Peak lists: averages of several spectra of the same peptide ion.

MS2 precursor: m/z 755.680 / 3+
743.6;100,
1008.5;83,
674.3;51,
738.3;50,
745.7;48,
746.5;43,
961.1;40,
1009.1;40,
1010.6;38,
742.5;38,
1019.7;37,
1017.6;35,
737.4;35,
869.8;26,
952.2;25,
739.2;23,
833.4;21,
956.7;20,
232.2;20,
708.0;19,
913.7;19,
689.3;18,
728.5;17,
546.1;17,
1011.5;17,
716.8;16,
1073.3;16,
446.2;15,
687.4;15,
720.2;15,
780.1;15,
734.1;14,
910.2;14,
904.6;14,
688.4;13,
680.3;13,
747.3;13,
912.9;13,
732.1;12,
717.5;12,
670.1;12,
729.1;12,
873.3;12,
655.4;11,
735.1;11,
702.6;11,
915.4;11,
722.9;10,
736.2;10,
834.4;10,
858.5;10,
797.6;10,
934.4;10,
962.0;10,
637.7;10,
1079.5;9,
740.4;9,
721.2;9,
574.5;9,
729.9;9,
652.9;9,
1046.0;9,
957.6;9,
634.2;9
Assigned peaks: 232.2 (y2), 446.2 (y4), 574.5 (y5), 689.3 (y6), 708.0 (b13-H2O²⁺), 716.8 (b13²⁺), 728.5 (y7-H2O or b7-NH3), 780.1 (b15-H2O²⁺), 833.4 (y8), 873.3 (b8), 934.4 (y9), 961.1 (b18²⁺), 1008.5 (b19-H2O²⁺), 1017.6 (b19²⁺), 1019.7 (y19²⁺), 1046.0 (b20²⁺)
Best hit: QVPEGSFQAEEETSGDQTLGR
Match confidence: secure, 99%
Mods: none
Elemental formula: C93H145N27O39
Calculated mass: 2264.0193 Da
Intensity explained: 28%

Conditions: The sample was prepared from Rattus norvegicus. Ions fragmented via CID. Fragments were measured at unit resolution, so match them within 0.5 m/z.